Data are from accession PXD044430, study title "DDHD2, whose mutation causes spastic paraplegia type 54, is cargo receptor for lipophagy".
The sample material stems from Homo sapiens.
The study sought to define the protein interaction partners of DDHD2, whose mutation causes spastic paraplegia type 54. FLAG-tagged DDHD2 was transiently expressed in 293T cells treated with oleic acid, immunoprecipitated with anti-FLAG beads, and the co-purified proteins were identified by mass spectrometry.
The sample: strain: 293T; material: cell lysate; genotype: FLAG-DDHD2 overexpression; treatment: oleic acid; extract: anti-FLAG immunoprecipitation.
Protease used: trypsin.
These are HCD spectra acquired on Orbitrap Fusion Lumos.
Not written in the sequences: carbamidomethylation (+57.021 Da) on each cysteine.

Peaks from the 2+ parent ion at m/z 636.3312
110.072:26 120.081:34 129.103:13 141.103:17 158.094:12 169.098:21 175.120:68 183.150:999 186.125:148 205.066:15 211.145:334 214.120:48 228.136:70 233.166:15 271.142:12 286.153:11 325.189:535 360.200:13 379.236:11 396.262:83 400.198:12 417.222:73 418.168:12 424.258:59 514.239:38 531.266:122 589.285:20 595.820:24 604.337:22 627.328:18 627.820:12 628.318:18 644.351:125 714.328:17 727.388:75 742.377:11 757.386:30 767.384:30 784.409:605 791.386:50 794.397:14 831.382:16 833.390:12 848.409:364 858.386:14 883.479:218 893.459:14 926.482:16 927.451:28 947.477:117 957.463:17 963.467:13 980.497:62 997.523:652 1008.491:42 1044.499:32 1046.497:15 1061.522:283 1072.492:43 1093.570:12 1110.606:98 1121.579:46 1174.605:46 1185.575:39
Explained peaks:
  175.12 y1
  360.20 y3
  417.22 y4
  531.27 y5
  644.35 y6
  791.39 y7
  848.41 y8
  947.48 y9
  1061.52 y10
  1174.61 y11
  211.15 b2
  325.19 b3
  424.26 b4
  628.32 b6
  158.09 y1-NH3
  286.15 y2-NH3
  400.20 y4-NH3
  514.24 y5-NH3
  727.39 y7-CH4SO
  784.41 y8-CH4SO
  831.38 y8-NH3
  883.48 y9-CH4SO
  997.52 y10-CH4SO
  1044.50 y10-NH3
  1110.61 y11-CH4SO
  183.15 a2
  396.26 a4
  604.34 precursor-CH4SO^2
  627.33 precursor-H2O^2
  627.82 precursor-NH3^2
  186.13 int(NV-CO)
  205.07 int(GM[Oxidation])
  214.12 int(NV)
  228.14 int(IN)
  271.14 int(NVG)
Leading candidate: PINVGM[Oxidation]LNGGQR - high, 99%
Modified residues: oxidation on M6
Calculated mass: 1270.6452 Da
Precursor mass error: +2.1 ppm
Intensity explained: 89%
Backbone bonds with an ion: 10 of 11
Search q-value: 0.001
Protein: Triacylglycerol hydrolase DDHD2 (DDHD2, O94830)
Protein's organism: Homo sapiens
Observed mass: 1270.648 Da
Termini: one end was not made by the enzyme
Order not shown by the fragments: G10-Q11